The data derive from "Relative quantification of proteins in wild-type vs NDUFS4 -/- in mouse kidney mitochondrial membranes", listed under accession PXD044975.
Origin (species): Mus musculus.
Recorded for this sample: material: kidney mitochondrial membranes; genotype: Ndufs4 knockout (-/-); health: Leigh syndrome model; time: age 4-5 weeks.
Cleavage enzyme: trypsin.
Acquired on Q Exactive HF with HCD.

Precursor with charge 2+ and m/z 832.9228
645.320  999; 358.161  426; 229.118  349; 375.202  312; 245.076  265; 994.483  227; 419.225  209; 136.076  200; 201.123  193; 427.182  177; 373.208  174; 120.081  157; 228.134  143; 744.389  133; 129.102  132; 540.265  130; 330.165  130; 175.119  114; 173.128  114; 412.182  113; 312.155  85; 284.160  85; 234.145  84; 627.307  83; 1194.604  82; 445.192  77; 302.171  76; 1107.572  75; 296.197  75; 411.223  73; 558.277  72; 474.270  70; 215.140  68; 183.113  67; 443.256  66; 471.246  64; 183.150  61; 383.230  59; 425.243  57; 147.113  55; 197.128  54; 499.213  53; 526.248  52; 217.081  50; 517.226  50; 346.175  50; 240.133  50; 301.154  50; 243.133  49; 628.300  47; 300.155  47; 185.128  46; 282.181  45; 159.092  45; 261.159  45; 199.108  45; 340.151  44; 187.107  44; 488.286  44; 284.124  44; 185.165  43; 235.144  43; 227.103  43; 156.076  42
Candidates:
1. IDELSLYSVPEGQSK: 99%
Elemental formula: C73H117N17O27; Calculated mass: 1663.8305 Da; Precursor error: +0.3 ppm; Explained intensity: 64%; Cleavages seen: 10 of 14; Organism: Mus musculus
Labelled peaks:
y1	147.113
y2	234.145
y4	419.225
y6	645.320
y7	744.389
y9	994.483
y10	1107.572
y11	1194.604
b2	229.118
b3	358.161
b4	471.246
b5	558.277
y1-H2O	129.102
y6-H2O	627.307
b3-H2O	340.151
b5-H2O	540.265
a2	201.123
a3	330.165
internal SV	187.107
internal VP	197.128
internal PE-CO	199.108
internal EL-CO	215.140
internal DE-CO	217.081
internal PE	227.103
internal EL	243.133
internal DE	245.076
internal PEG	284.124
internal SVP	284.160
internal PEGQ	412.182
internal DELS	445.192
internal PEGQS	499.213
imm. Y	136.076